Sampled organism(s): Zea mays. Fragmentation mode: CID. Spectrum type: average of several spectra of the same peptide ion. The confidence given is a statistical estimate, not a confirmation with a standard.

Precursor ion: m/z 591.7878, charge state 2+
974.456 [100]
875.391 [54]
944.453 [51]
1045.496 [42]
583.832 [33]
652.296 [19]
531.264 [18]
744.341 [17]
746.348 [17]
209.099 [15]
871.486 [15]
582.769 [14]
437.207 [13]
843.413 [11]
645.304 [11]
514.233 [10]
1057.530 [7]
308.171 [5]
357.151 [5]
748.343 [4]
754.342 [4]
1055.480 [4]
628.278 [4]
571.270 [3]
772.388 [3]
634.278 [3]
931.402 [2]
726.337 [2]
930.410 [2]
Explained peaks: 531.264 is y4 | 645.304 is y5 | 746.348 is y6 | 875.391 is y7 | 974.456 is y8 | 1045.496 is y9 | 209.099 is b2 | 308.171 is b3 | 437.207 is b4 | 652.296 is b6 | 514.233 is y4-NH3 | 628.278 is y5-NH3 | 634.278 is b6-H2O | 582.769 is prec-H2O++ | 357.151 is internal PMQ
ID: HAVETNPMQR, 0.99
Modified residues: none; Formula: C48H79N17O16S; Intensity explained: 68%; Bonds covered: 6 of 9